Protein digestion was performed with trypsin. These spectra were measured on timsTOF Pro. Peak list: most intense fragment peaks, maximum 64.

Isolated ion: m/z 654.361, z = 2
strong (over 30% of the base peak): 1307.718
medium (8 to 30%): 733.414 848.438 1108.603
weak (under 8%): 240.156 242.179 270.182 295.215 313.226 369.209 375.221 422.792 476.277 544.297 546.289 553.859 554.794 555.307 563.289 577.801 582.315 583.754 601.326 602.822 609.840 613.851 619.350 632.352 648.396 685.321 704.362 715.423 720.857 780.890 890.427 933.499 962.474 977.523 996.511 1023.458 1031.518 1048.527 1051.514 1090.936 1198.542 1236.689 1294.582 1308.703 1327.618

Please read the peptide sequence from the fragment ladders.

The precursor sits at m/z 654.361 with charge 2+, so the neutral mass is 1306.707 Da.

The y ladder begins at 19.018 (water plus a proton) and is read from the C-terminus:
y? 375.221: +356.203 = an unresolved gap
y? 476.277: +101.056 = T
y? 733.414: +257.137 = a gap consistent with E + K, or R + T
y? 848.438: +115.024 = D
y? 1108.603: +260.165 = a gap consistent with F + L/I
y? 1236.689: +128.086 = K
Remaining mass between the last y ion and MH+: 71.03 = A

b fragments, read from the N-terminus, starting with one proton (1.007):
b? 313.226: +312.219 = a mass that would fit R + R
b? 704.362: +391.136 = an unresolved gap
b? 933.499: +229.137 = a gap consistent with K + T
b? 1048.527: +115.028 = D
Going from the last b ion to the whole peptide (MH+ minus water): 241.18 = a gap consistent with K + L/I

Across the two ladders, b 313.226 to the complement of y 1108.603: 113.11 = L/I
Across the two ladders, b 313.226 to the complement of y 848.438: 147.06 = F
Across the two ladders, b 704.362 to the complement of y 733.414: 129.05 = E
Across the two ladders, b 704.362 to the complement of y 476.277: 128.08 = K

Combined: AKLFDEKTD<241.18>. These steps give only the mass of each gap. L stands for leucine or isoleucine, which have the same mass.

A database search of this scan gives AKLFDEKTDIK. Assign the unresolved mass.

Gap 241.18 -> IK (241.179)
The peptide's calculated mass is 1306.713 Da.

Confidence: 0.99
Identified fragments: 295.22 = b3-H2O, 313.23 = b3, 375.22 = y3, 476.28 = y4, 546.29 = y9-NH3++, 554.79 = y9++, 609.84 = y10-H2O++, 704.36 = b6, 733.41 = y6, 848.44 = y7, 933.50 = b8, 1031.52 = b9-NH3, 1048.53 = b9, 1108.60 = y9, 1236.69 = y10, 1307.72 = precursor